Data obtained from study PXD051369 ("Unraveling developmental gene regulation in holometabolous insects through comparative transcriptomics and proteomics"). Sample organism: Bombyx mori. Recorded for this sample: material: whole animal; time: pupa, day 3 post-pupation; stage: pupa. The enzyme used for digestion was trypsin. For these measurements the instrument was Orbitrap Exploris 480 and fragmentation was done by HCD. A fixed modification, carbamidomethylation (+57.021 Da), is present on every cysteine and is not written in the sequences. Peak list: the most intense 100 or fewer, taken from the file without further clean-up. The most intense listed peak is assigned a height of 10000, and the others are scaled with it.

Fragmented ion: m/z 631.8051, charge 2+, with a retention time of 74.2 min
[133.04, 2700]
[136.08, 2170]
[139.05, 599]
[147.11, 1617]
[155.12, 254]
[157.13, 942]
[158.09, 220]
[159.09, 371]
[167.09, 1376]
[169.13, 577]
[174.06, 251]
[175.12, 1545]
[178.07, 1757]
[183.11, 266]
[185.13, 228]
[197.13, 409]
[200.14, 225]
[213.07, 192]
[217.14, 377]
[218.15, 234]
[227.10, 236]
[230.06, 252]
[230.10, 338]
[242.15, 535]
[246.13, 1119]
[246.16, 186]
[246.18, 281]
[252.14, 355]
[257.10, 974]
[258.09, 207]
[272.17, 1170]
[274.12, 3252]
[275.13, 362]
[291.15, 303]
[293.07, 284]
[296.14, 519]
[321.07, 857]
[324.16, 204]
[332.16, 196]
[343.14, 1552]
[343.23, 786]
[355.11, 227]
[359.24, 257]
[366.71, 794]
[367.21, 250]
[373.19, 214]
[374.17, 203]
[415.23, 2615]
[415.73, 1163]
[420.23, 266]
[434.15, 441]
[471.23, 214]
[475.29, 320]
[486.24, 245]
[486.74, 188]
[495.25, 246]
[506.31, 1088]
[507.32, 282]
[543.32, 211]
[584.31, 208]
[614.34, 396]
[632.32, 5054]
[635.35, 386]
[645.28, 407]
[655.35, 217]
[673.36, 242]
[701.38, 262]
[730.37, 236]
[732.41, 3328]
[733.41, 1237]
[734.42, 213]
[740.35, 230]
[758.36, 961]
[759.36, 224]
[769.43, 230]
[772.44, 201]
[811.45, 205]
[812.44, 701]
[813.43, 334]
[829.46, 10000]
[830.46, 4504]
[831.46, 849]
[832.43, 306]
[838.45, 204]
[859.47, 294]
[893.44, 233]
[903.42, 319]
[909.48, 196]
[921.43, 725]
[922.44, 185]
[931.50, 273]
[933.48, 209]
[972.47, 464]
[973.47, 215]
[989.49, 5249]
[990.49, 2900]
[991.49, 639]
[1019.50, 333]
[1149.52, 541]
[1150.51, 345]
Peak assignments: 133.04 (C(cam) immonium) | 157.13 (internal-LA-CO) | 158.09 (y1-NH3) | 175.12 (y1) | 185.13 (internal-LA) | 227.10 (internal-PE) | 246.13 (a2) | 246.16 (y2) | 274.12 (b2) | 275.13 (b2 13C) | 293.07 (internal-CC-CO) | 321.07 (internal-CC) | 324.16 (internal-PPE) | 359.24 (y3) | 366.71 (y6^2+) | 367.21 (y6^2+ 13C) | 374.17 (internal-PEF) | 415.23 (y7^2+) | 415.73 (y7^2+ 13C) | 434.15 (b3) | 471.23 (internal-PPEF) | 486.24 (y8-H2O^2+) | 486.74 (y8-NH3^2+) | 495.25 (y8^2+) | 506.31 (y4) | 507.32 (y4 13C) | 635.35 (y5) | 732.41 (y6) | 733.41 (y6 13C) | 734.42 (y6 13C2) | 811.45 (y7-H2O) | 812.44 (y7-NH3) | 813.43 (y7-NH3 13C) | 829.46 (y7) | 830.46 (y7 13C) | 831.46 (y7 13C2) | 972.47 (y8-NH3) | 973.47 (y8-NH3 13C) | 989.49 (y8) | 990.49 (y8 13C) | 991.49 (y8 13C2) | 1149.52 (y9)
ID: ICCPPEFLAR - near certain
Elemental formula: C55H87N15O15S2
Calculated mass: 1261.5947 Da
Mass error: +0.7 ppm
Measured neutral mass: 1261.596 Da
Residues the ladder does not order: none